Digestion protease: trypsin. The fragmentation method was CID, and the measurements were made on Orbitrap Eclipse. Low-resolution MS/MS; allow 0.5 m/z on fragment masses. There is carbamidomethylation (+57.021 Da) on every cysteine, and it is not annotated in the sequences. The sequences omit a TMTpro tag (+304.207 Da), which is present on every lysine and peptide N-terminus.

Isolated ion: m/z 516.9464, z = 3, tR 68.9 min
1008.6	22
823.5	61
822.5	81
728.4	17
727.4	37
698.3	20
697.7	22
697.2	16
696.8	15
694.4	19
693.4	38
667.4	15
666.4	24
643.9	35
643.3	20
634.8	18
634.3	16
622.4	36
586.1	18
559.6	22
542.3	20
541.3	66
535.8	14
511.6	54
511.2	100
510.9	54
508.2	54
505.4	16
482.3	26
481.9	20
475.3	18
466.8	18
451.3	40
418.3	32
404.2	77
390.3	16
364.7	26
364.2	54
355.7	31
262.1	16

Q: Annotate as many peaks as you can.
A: 364.2 [y(5)++], 390.3 [a(1)], 404.2 [y(3)], 418.3 [b(1)], 475.3 [b(2)], 511.2 [precursor-H2O+++], 541.3 [y(4)], 542.3 [y(4) isotope], 622.4 [b(3)], 693.4 [b(4)], 694.4 [b(4) isotope], 727.4 [y(5)], 728.4 [y(5) isotope], 822.5 [b(5)], 1008.6 [b(6)]

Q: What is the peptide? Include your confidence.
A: LGFAEWHTQR
Certainty: 0.99